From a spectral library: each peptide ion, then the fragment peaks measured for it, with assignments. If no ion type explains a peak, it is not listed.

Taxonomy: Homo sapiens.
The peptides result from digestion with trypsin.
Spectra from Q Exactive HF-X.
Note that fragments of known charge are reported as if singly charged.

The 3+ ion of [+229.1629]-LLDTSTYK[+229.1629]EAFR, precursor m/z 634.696
-----
112.087 (0.05) = imm. R-NH3
120.081 (0.19) = imm. F
136.076 (0.17) = imm. Y
158.093 (0.11) = y1-NH3
175.119 (0.48) = y1
230.171 (1.00) = intact tag
305.161 (0.06) = y2-NH3
315.260 (0.17) = a1
343.255 (0.27) = b1
393.225 (0.21) = y3
456.339 (0.12) = b2
522.269 (0.05) = y4
571.367 (0.43) = b3
672.415 (0.07) = b4
759.447 (0.06) = b5
842.487 (0.04) = b6-H2O
860.497 (0.04) = b6
1042.590 (0.05) = y6
1143.639 (0.05) = y7
1230.668 (0.06) = y8
1331.718 (0.43) = y9
1352.822 (0.04) = a8
1380.817 (0.08) = b8
1446.745 (0.13) = y10
1481.866 (0.10) = a9
1509.860 (0.17) = b9
1552.905 (0.05) = a10
1559.829 (0.22) = y11
1580.899 (0.07) = b10
1902.078 (0.84) = precursor
-----
Match probability: 99%

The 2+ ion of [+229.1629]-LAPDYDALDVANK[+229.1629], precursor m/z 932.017
-----
136.076 (0.10) = imm. Y
230.171 (1.00) = intact tag
315.260 (0.22) = a1
343.255 (0.49) = b1
376.277 (0.16) = y1
386.298 (0.10) = a2
414.293 (0.38) = b2
490.320 (0.13) = y2
491.179 (0.05) = int. PDYD
561.358 (0.15) = y3
562.216 (0.04) = int. PDYDA
626.373 (0.14) = b4
660.427 (0.17) = y4
775.454 (0.08) = y5
888.539 (0.03) = y6
904.464 (0.05) = b6
959.576 (0.04) = y7
975.499 (0.04) = b7
1237.666 (0.05) = y9
-----
Match probability: 99%

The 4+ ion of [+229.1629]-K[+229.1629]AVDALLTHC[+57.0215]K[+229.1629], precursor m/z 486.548
-----
110.072 (0.61) = imm. H
133.043 (0.02) = imm. C(cam)
211.120 (0.02) = int. TH-CO
215.140 (0.02) = int. LT
230.171 (0.38) = intact tag
239.114 (0.04) = int. TH
298.098 (0.02) = int. HC[+57.0215]
376.277 (0.27) = y1
536.308 (0.58) = y2
559.435 (0.04) = a1
587.430 (0.04) = b1
630.472 (0.04) = a2
658.467 (0.05) = b2
673.367 (0.31) = y3
729.541 (0.04) = a3
757.536 (0.05) = b3
774.415 (0.09) = y4
872.563 (1.00) = b4
915.607 (0.07) = a5
943.600 (0.93) = b5
1028.689 (0.27) = a6
1056.684 (0.76) = b6
1141.772 (0.03) = a7
1169.769 (0.19) = b7
1252.806 (0.10) = b8-H2O
1270.817 (0.05) = b8
1943.181 (0.04) = precursor
-----
Match probability: 99%